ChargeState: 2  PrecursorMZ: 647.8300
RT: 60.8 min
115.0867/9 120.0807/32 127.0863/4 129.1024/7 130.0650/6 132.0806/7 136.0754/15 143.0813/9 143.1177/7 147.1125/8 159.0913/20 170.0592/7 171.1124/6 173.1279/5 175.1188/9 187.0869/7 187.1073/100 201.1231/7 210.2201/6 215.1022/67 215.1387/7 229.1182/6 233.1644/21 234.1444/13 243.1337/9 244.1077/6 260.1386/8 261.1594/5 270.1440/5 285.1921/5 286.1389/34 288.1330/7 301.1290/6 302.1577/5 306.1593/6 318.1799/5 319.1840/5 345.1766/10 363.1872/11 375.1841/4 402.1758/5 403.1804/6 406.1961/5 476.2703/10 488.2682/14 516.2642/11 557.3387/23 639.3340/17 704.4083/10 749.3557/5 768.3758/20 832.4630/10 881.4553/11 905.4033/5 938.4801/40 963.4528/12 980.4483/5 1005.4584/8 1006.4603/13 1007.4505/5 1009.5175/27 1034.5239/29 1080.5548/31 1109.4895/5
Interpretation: DVAAGLEYLESK
Probability: 0.99
Runners-up: n/a
PTMs: none
Formula: C57H91N13O21
Calculated mass: 1293.6452 Da
Matched intensity: 56%
Protein: Tyrosine-protein kinase (LOC116300556, A0A6P8I9M1)
Location: 294-305
Precursor neutral mass: 1293.645 Da
Stretches of unproven order: D1-V2
Peak annotations:
115.0867/9(int(AA-CO)) 120.0807/32(?) 127.0863/4(?) 129.1024/7(y_1-H2O+) 130.0650/6(?) 132.0806/7(?) 136.0754/15(imm(Y)) 143.0813/9(int(AA)) 143.1177/7(int(VA-CO)) 147.1125/8(y_1+) 159.0913/20(?) 170.0592/7(?) 171.1124/6(int(VA)) 173.1279/5(?) 175.1188/9(?) 187.0869/7(?) 187.1073/100(a_2+) 201.1231/7(?) 210.2201/6(?) 215.1022/67(b_2+) 215.1387/7(int(LE-CO)) 229.1182/6(?) 233.1644/21(?) 234.1444/13(y_2+) 243.1337/9(int(LE)) 244.1077/6(?) 260.1386/8(?) 261.1594/5(?) 270.1440/5(?) 285.1921/5(?) 286.1389/34(b_3+) 288.1330/7(?) 301.1290/6(?) 302.1577/5(?) 306.1593/6(?) 318.1799/5(?) 319.1840/5(?) 345.1766/10(y_3-H2O+) 363.1872/11(y_3+) 375.1841/4(?) 402.1758/5(?) 403.1804/6(?) 406.1961/5(int(LEY)) 476.2703/10(y_4+) 488.2682/14(?) 516.2642/11(?) 557.3387/23(?) 639.3340/17(y_5+) 704.4083/10(?) 749.3557/5(?) 768.3758/20(y_6+) 832.4630/10(?) 881.4553/11(y_7+) 905.4033/5(?) 938.4801/40(y_8+) 963.4528/12(?) 980.4483/5(?) 1005.4584/8(?) 1006.4603/13(?) 1007.4505/5(?) 1009.5175/27(y_9+) 1034.5239/29(?) 1080.5548/31(y_10+) 1109.4895/5(?)

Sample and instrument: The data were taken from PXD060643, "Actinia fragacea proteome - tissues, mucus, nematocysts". The sample is from Actinia fragacea. Sample conditions: material: nematocysts; extract: SDT buffer protein extract, trypsin digest. Protein cleavage by trypsin. Tandem mass spectra were obtained on Q Exactive HF.